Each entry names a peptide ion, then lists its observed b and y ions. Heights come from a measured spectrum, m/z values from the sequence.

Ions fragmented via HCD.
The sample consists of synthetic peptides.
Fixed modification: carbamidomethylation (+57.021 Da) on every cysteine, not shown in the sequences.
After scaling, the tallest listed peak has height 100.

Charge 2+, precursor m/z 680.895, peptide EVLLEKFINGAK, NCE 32
147.113	25	y1
218.150	9	y2
229.118	100	b2
275.171	15	y3
342.202	56	b3
389.214	30	y4
453.756	8	y8++
455.286	9	b4
502.298	24	y5
510.298	27	y9++
566.840	70	y10++
584.329	4	b5
616.374	12	y11++
649.367	53	y6
712.424	1	b6
777.462	57	y7
859.492	8	b7
906.504	83	y8
972.576	2	b8
1019.588	63	y9
1086.619	1	b9
1132.672	39	y10
1143.641	2	b10
1214.678	1	b11

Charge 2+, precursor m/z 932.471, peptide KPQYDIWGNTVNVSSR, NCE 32
175.119	9	y1
226.155	26	b2
262.151	5	y2
349.183	17	y3
354.214	16	b3
448.251	6	y4
517.277	12	b4
562.294	17	y5
602.293	3	b10++
632.304	24	b5
661.363	10	y6
745.388	19	b6
758.383	2	b13++
762.410	14	y7
868.424	34	y15++
876.453	15	y8
931.467	11	b7
933.475	82	y9
988.489	2	b8
1102.532	10	b9
1119.554	100	y10
1232.638	48	y11
1302.648	2	b11
1347.665	39	y12
1510.729	48	y13
1515.759	2	b13
1638.787	21	y14
1735.840	20	y15

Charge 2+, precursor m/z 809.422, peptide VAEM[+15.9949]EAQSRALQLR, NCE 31
171.113	28	b2
175.119	100	y1
288.203	14	y2
300.155	22	b3
416.262	22	y3
447.191	10	b4
486.291	9	y8++
521.809	95	y9++
529.346	17	y4
576.233	11	b5
586.331	17	y10++
600.383	35	y5
647.271	6	b6
659.848	36	y11++
665.825	5	b12++
724.370	8	y12++
759.888	9	y13++
775.329	5	b7
1018.462	7	b9
1202.583	11	b11
1330.642	14	b12
1443.726	16	b13

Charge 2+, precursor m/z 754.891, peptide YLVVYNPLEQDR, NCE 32
175.119	15	y1
277.155	100	b2
290.146	2	y2
376.223	37	b3
379.196	5	y6++
418.204	8	y3
436.217	1	y7++
475.292	5	b4
517.749	1	y8++
547.247	6	y4
567.283	1	y9++
638.355	1	b5
660.331	3	y5
752.398	1	b6
757.384	55	y6
871.427	34	y7
1034.490	60	y8
1133.559	42	y9
1232.627	25	y10
1345.711	1	y11

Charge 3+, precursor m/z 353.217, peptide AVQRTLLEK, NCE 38
147.113	100	y1
171.113	24	b2
276.155	28	y2
302.189	3	y5++
389.239	14	y3
444.269	5	y7++
455.272	33	b4
456.269	5	b8++
502.324	4	y4
556.320	5	b5
603.371	4	y5
669.404	5	b6
887.531	3	y7

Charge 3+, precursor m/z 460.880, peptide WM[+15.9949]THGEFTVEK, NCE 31
147.113	62	y1
238.639	1	y4++
276.155	37	y2
286.618	2	b4++
312.174	2	y5++
315.129	3	b5++
334.122	2	b2
375.224	20	y3
379.650	5	b6++
453.184	3	b7++
473.735	57	y8++
476.271	25	y4
503.708	5	b8++
524.259	25	y9++
597.777	100	y10++
623.340	30	y5
752.383	10	y6
758.293	5	b6
809.404	57	y7
905.361	2	b7
946.463	14	y8
1006.409	6	b8
1105.477	1	b9

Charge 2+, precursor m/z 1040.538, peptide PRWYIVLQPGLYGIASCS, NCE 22
254.161	5	b2
266.081	15	y2
353.113	10	y3
424.150	12	y4
537.234	4	y5
594.255	10	y6
603.304	2	b4
662.382	2	b11++
716.388	17	b5
743.914	6	b12++
757.319	10	y7
772.425	15	b13++
815.456	19	b6
828.967	12	b14++
864.485	10	b15++
870.403	2	y8
908.001	5	b16++
928.540	27	b7
988.017	8	b17++
1024.477	88	y10
1056.599	100	b8
1152.535	12	y11
1210.673	2	b10
1265.620	6	y12
1323.757	8	b11
1364.688	4	y13
1477.772	25	y14
1486.821	17	b12
1543.842	5	b13
1656.926	11	b14
1727.963	7	b15

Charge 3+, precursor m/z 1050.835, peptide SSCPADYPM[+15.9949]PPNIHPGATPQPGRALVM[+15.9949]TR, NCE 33
175.119	34	y1
276.167	9	y2
335.102	36	b3
432.155	9	b4
503.192	12	b5
508.787	11	y9++
618.219	18	b6
621.343	19	y11++
735.896	14	y14++
781.282	17	b7
784.422	94	y15++
852.952	41	y16++
909.494	14	y17++
1015.042	21	y19++
1063.568	100	y20++
1185.612	47	y22++

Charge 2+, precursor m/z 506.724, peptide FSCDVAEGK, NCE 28
147.113	2	y1
204.134	26	y2
235.108	36	b2
333.177	12	y3
389.674	29	y7++
395.138	3	b3
404.214	23	y4
433.190	15	y8++
503.282	19	y5
510.165	6	b4
609.234	3	b5
618.309	38	y6
680.271	1	b6
778.340	100	y7
809.313	2	b7
865.372	91	y8

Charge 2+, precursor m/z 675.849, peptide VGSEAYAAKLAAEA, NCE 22
157.097	8	b2
219.098	38	y2
244.129	12	b3
290.135	38	y3
361.172	7	y4
373.172	22	b4
444.209	39	b5
474.256	7	y5
531.285	11	b11++
597.804	15	y12++
602.351	29	y6
607.272	33	b6
631.325	100	b13++
673.388	64	y7
678.309	27	b7
744.425	77	y8
749.346	25	b8
877.441	9	b9
907.488	86	y9
978.525	46	y10
990.525	18	b10
1061.563	37	b11
1107.568	9	y11
1132.600	57	b12

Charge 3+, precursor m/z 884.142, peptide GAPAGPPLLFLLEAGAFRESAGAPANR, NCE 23
129.066	4	b2
226.119	32	b3
297.156	27	b4
354.177	70	b5
451.230	6	b6
585.310	1	y6
623.818	1	y12++
652.329	3	y13++
661.367	2	b8
687.847	5	y14++
752.369	4	y15++
774.451	4	b9
808.911	6	y16++
865.453	19	y17++
938.987	14	y18++
995.529	8	y19++
1100.597	18	y21++
1149.124	100	y22++
1177.634	75	y23++
1213.153	24	y24++
1261.679	9	y25++

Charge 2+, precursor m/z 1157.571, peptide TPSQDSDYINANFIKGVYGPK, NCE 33
199.108	47	b2
244.166	30	y2
286.140	11	b3
301.187	83	y3
414.198	15	b4
464.250	99	y4
529.225	12	b5
620.340	100	y6
731.284	13	b7
748.435	77	y7
861.519	36	y8
1007.481	11	b18++
1193.668	37	y11
1307.711	34	y12

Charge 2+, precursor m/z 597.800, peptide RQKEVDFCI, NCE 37
132.102	9	y1
271.656	4	b4++
285.167	7	b2
292.133	30	y2
321.190	4	b5++
378.704	15	b6++
413.262	6	b3
452.238	7	b7++
542.305	22	b4
641.373	16	b5
756.400	100	b6
903.468	21	b7
1063.499	3	b8